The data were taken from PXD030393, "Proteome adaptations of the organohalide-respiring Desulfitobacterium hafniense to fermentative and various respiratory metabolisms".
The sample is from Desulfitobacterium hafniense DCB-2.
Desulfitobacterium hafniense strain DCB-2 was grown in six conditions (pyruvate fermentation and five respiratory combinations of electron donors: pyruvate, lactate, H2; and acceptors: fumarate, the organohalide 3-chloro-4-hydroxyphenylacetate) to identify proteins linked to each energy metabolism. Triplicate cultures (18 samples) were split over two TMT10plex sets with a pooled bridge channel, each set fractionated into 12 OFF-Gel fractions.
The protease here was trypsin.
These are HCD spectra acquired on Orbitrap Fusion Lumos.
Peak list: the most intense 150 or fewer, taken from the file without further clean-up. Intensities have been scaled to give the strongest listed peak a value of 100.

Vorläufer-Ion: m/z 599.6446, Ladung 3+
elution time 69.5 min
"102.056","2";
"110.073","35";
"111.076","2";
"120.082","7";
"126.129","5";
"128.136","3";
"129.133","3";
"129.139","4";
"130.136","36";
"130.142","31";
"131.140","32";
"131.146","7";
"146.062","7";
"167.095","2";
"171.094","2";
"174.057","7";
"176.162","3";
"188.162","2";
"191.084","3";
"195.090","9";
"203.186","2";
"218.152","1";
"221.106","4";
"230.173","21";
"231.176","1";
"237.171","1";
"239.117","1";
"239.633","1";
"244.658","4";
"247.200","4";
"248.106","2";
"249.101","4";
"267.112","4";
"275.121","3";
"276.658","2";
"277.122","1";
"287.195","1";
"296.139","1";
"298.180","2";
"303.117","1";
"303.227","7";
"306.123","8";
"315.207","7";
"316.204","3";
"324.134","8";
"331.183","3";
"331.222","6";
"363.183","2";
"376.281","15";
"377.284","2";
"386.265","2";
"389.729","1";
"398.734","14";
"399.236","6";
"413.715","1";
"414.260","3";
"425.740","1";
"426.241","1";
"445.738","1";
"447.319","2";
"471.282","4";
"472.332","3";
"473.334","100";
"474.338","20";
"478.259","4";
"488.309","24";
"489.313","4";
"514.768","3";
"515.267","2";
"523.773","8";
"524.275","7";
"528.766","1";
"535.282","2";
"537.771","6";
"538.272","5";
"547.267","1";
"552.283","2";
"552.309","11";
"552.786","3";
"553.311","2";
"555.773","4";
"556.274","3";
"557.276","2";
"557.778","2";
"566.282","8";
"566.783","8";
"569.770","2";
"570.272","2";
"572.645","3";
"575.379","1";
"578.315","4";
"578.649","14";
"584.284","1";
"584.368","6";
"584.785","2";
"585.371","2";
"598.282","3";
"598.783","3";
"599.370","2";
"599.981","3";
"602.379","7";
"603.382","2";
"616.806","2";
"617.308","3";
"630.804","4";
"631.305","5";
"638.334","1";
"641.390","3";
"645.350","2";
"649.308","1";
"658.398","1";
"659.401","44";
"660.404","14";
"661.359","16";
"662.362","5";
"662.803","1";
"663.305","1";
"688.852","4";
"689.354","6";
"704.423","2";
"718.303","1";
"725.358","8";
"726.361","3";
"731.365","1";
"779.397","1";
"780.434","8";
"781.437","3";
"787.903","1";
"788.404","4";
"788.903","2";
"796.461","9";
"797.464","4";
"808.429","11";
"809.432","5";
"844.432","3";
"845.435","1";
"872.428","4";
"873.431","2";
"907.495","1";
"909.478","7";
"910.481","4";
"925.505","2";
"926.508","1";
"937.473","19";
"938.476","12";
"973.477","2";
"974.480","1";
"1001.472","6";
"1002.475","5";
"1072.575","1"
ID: [TMT6plex]-TM[Oxidation]GW[Trp->Kynurenin]FEHGEPK[TMT6plex]
How sure: probable, 90%
Not ruled out: none close
Modifications: a TMT 6/10/11-plex tag on the N-terminus, oxidation on M2, oxidation to kynurenine on W4 and a TMT 6/10/11-plex tag on K11 | Calculated mass: 1795.8969 Da | Precursor error: +8.4 ppm | Intensity explained: 69% | Source protein: Uroporphyrinogen decarboxylase (URO-D) domain-containing protein (Dhaf_0721, B8FVZ9) | Position in protein: 302-312 | Protein's organism: Desulfitobacterium hafniense | Observed mass: 1795.912 Da
Annotated peaks:
ion	m/z
imm(E)	102.056
imm(H)	110.073
imm(H) iso1	111.076
imm(F)	120.082
reporter	126.129
reporter	128.136
reporter	129.133
reporter	129.139
reporter	130.136
reporter	130.142
reporter	131.140
reporter	131.146
internal-HG-CO	167.095
internal-HG	195.090
intact tag	230.173
intact tag iso1	231.176
y2++	237.171
internal-EH-CO	239.117
internal-GW[Trp->Kynurenin]	248.106
internal-EH-H2O	249.101
internal-EH	267.112
internal-FE	277.122
a1	303.227
internal-EHG-H2O	306.123
internal-EHG	324.134
b1	331.222
y1	376.281
y1 iso1	377.284
y5-H2O++	389.729
y5++	398.734
y5++ iso1	399.236
b2-CH4SO	414.260
b3-CH4SO	471.282
y2	473.334
y2 iso1	474.338
b2	478.259
b3	535.282
b7++	569.770
b7++ iso1	570.272
prec-CH4SO+++	578.315
y3-H2O	584.368
y3-H2O iso1	585.371
y3	602.379
y3 iso1	603.382
y4-H2O	641.390
y4	659.401
y4 iso1	660.404
b4-CH4SO	661.359
b4-CH4SO iso1	662.362
b9++	662.803
b9++ iso1	663.305
b4	725.358
b4 iso1	726.361
y5	796.461
y5 iso1	797.464
b5-CH4SO	808.429
b5-CH4SO iso1	809.432
a5	844.432
a5 iso1	845.435
b5	872.428
b5 iso1	873.431
y6-H2O	907.495
y6	925.505
y6 iso1	926.508
b6-CH4SO	937.473
b6-CH4SO iso1	938.476
a6	973.477
a6 iso1	974.480
b6	1001.472
b6 iso1	1002.475
y7	1072.575